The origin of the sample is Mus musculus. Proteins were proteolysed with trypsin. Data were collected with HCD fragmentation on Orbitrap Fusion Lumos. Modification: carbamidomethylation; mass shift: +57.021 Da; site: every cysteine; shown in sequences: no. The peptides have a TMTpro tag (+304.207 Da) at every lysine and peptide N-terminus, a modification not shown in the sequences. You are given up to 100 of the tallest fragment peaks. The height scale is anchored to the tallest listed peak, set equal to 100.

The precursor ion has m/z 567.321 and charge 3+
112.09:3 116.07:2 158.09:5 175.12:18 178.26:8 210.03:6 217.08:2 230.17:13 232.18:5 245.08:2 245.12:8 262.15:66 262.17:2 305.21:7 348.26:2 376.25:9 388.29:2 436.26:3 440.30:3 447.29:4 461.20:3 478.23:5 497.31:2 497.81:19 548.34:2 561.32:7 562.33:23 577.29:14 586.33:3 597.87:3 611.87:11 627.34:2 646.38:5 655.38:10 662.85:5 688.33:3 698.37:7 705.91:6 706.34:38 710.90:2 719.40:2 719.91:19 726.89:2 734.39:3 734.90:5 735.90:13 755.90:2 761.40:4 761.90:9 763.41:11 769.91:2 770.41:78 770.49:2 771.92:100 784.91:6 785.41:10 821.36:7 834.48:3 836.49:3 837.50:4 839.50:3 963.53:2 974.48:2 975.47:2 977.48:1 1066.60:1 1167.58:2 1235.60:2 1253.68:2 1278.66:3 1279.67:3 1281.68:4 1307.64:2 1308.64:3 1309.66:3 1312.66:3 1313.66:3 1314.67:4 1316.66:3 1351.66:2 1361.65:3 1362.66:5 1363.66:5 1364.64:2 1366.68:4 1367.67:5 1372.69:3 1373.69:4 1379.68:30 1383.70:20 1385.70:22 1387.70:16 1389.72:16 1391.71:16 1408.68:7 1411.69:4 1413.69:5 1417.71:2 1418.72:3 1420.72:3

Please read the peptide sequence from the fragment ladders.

The precursor has m/z 567.321 and charge 3+, which gives a neutral mass of 1698.941 Da.

From the C-terminus, the y series, with water plus one proton (19.018) as its origin:
y1 175.12: +156.10 = R
y2 262.15: +87.03 = S
y4 478.23: +216.08 = tentatively D + T, or E + S, order unknown
y5 577.29: +99.06 = V
y6 706.34: +129.05 = E
y7 821.36: +115.02 = D
y8 1253.68: +432.32 = K(+304.21)
What is left from the last y ion to MH+: 446.27 = a mass that would fit A + A, after taking off the terminal +304.21

Take a proton (1.007) as the start and read the b series from the N-terminus:
b1 376.25: +375.24 = A with the terminal +304.21
b2 447.29: +71.04 = A

Together the steps give AAKDEV[gap 216.08]SR, with each open stretch written as its mass.

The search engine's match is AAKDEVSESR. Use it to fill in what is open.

SE accounts for the 216.08 gap (calc. 216.075).
The peptide's calculated mass is 1698.940 Da.

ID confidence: almost certain, 99%
Interpreted peaks:
| m/z | ion |
|---|---|
| 112.09 | imm. R-NH3 |
| 158.09 | y1-NH3 |
| 175.12 | y1 |
| 245.12 | y2-NH3 |
| 262.15 | y2 |
| 305.21 | intact tag |
| 348.26 | a1 |
| 376.25 | b1 |
| 440.30 | b3++ |
| 447.29 | b2 |
| 461.20 | y4-NH3 |
| 478.23 | y4 |
| 497.81 | b4++ |
| 561.32 | p-H2O+++ |
| 562.33 | b5++ |
| 577.29 | y5 |
| 611.87 | b6++ |
| 627.34 | y8++ |
| 646.38 | b7-H2O++ |
| 655.38 | b7++ |
| 662.85 | y9++ |
| 688.33 | y6-H2O |
| 706.34 | y6 |
| 710.90 | b8-H2O++ |
| 719.91 | b8++ |
| 821.36 | y7 |
| 1253.68 | y8 |